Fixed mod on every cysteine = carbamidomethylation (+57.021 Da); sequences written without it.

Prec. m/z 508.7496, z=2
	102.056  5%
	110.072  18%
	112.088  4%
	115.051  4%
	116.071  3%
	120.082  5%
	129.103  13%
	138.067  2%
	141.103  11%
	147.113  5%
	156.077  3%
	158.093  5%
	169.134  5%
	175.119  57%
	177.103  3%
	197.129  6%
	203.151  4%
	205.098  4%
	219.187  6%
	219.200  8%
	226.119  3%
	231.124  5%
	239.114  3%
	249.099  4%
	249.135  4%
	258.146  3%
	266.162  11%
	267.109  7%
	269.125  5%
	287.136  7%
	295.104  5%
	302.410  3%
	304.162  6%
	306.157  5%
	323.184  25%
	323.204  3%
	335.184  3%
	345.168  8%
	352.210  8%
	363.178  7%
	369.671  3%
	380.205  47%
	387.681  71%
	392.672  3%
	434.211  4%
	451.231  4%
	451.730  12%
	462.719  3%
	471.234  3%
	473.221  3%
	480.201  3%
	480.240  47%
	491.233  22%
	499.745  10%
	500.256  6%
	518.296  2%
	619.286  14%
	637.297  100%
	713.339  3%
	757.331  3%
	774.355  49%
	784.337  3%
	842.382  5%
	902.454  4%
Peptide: K(+114.04)HEGFER
Certainty: high
Mods: a diglycine remnant of ubiquitin on K1
Intensity explained: 65%
Backbone bonds with an ion: 5 of 6
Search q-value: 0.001
Protein: Spectrin alpha chain, non-erythrocytic 1 (SPTAN1, Q13813)
Species: Homo sapiens
Order taken from the database: E3-G4
Peak assignments:
175.119  y1 +R
304.162  y2 +E
451.231  y3 +F
637.297  y5 +EG
774.355  y6 +H
387.681  y6++
380.205  b2 +K(+114.04)H
713.339  b5 +EGF
842.382  b6 +E
158.093  y1-NH3
287.136  y2-NH3
619.286  y5-H2O
757.331  y6-NH3
363.178  b2-NH3
491.233  b3-H2O
352.210  a2
499.745  parent-H2O++
177.103  int GF-CO
205.098  int GF
239.114  int HE-CO
249.099  int HE-H2O
267.109  int HE
102.056  E immonium
110.072  H immonium
112.088  R-NH3 immonium
120.082  F immonium

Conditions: The biological source of the sample is Homo sapiens. The sample: strain: U2OS; material: cells; treatment: MG132 (proteasome inhibitor); dose: 10 µM; time: 4 h; medium: DMEM with 10% fetal bovine serum; extract: diGly (K-ε-GG) antibody enrichment; fraction: pool P2. The enzyme used for digestion was trypsin. Acquisition: HCD on Q Exactive.